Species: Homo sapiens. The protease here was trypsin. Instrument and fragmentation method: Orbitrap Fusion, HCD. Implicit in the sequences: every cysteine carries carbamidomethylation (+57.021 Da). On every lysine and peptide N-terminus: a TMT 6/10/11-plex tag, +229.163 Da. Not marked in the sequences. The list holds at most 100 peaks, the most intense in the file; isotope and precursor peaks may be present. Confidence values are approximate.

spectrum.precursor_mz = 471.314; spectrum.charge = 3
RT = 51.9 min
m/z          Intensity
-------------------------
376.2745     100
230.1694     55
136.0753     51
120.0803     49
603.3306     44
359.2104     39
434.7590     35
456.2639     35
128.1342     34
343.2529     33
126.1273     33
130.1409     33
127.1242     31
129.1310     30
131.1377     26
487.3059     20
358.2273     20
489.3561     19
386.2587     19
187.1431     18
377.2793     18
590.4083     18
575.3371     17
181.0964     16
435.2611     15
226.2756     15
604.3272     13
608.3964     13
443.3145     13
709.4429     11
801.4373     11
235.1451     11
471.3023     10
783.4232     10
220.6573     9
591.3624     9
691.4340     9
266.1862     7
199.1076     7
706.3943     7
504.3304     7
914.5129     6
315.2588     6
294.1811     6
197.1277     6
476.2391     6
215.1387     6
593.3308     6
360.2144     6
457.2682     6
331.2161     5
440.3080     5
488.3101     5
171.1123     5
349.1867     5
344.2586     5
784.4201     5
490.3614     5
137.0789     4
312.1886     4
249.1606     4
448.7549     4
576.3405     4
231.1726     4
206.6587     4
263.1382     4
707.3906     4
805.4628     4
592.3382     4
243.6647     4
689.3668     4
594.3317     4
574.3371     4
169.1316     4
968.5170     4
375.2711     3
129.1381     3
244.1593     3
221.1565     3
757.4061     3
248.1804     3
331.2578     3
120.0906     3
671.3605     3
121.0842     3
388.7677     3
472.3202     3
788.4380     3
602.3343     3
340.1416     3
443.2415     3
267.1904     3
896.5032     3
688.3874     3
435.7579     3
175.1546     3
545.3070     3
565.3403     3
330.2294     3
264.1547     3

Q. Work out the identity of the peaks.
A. 376.2745 [y1 +K] | 489.3561 [y2 +L] | 590.4083 [y3 +T] | 343.2529 [b1 +L] | 440.3080 [b2 +P] | 608.3964 [b4 +PA] | 709.4429 [b5 +T] | 691.4340 [b5-H2O] | 315.2588 [a1] | 230.1694 [whole tag] | 126.1273 [reporter] | 127.1242 [reporter] | 128.1342 [reporter] | 129.1310 [reporter] | 129.1381 [reporter] | 130.1409 [reporter] | 131.1377 [reporter] | 231.1726 [whole tag 13C] | 344.2586 [b1 13C] | 377.2793 [y1 13C] | 490.3614 [y2 13C]

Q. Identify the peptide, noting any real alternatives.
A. LPPATLTLK [0.99]